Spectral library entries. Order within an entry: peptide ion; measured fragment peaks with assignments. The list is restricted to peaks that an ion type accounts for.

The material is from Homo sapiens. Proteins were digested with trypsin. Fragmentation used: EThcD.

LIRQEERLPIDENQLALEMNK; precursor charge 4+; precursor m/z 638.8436
400.30 28 c3
471.78 49 c7²⁺
528.36 33 c4
616.67 13 b15³⁺
618.31 44 z5
633.39 41 c10²⁺
634.32 9 y5
634.59 13 p-NH3⁴⁺
634.84 13 p-NH3⁴⁺ iso1
657.41 47 c5
689.34 12 z6
690.90 28 c11²⁺
705.36 14 y6
755.42 29 c12²⁺
770.73 10 z19³⁺
786.45 40 c6
802.43 20 z7
812.45 22 c13²⁺
818.44 12 y7
876.47 42 c14²⁺
884.46 27 z15²⁺
884.97 37 z15²⁺ iso1
930.48 25 z8
933.02 17 c15²⁺
942.55 13 c7
948.99 56 z16²⁺
957.00 22 y16²⁺
968.54 100 c16²⁺
1013.51 37 z17²⁺
1025.08 35 c17²⁺
1044.53 19 z9
1077.54 33 z18²⁺
1085.55 20 y18²⁺
1089.60 36 c18²⁺
1155.12 29 c19²⁺
1173.57 27 z10
1212.14 60 c20²⁺
1288.60 26 z11
1611.82 24 z14
1612.82 27 z14+H
1768.93 14 z15+H
1896.96 9 z16
1897.96 18 z16+H
Confidence: 99%